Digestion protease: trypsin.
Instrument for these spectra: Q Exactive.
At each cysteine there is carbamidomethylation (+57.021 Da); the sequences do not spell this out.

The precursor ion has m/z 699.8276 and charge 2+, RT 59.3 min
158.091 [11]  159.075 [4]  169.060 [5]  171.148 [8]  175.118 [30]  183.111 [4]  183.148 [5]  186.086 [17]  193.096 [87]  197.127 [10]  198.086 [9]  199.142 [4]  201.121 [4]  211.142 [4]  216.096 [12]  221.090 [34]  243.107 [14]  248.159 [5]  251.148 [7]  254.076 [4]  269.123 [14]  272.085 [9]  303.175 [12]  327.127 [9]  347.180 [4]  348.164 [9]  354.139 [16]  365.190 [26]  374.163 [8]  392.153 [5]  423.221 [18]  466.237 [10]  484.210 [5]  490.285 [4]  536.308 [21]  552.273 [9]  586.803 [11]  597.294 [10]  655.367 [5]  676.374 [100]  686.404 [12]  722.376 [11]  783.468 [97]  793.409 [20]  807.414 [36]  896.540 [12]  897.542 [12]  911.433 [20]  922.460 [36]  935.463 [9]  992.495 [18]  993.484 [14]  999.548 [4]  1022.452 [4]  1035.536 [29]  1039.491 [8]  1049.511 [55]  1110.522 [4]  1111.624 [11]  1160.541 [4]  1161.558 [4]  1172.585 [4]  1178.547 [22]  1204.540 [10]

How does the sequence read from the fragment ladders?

Precursor m/z 699.8276, charge 2+, neutral mass 1397.641 Da.

y ladder, starting at 19.018 for water plus a proton, read from the C-terminus:
y1 175.118: +156.100 = R
y2 303.175: +128.057 = Q
y3 466.237: +163.062 = Y
y5 676.374: +210.137 = tentatively L/I + P, order unknown
y6 807.414: +131.040 = M
y7 935.463: +128.049 = Q
y8 992.495: +57.032 = G
y9 1049.511: +57.016 = G
y10 1178.547: +129.036 = E
Subtract the last y ion from the whole peptide (MH+): 220.10 = tentatively G + Y, order unknown

Result: [220.10]EGGQM[210.137]YQR, incomplete where a mass is shown.

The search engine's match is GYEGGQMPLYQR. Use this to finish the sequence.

The gap of 220.10 is GY, calculated 220.085.
The gap of 210.137 is PL, calculated 210.137.
The whole peptide comes to 1397.640 Da, against 1397.641 measured.

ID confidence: firm
Peaks accounted for: y1 at 175.118, y2 at 303.175, y3 at 466.237, y5 at 676.374, y6 at 807.414, y7 at 935.463, y8 at 992.495, y9 at 1049.511, y10 at 1178.547, b2 at 221.090, y1-NH3 at 158.091, y10-H2O at 1160.541, a2 at 193.096, internal-PL-CO at 183.148, internal-GQ at 186.086, internal-PL at 211.142, internal-GGQ at 243.107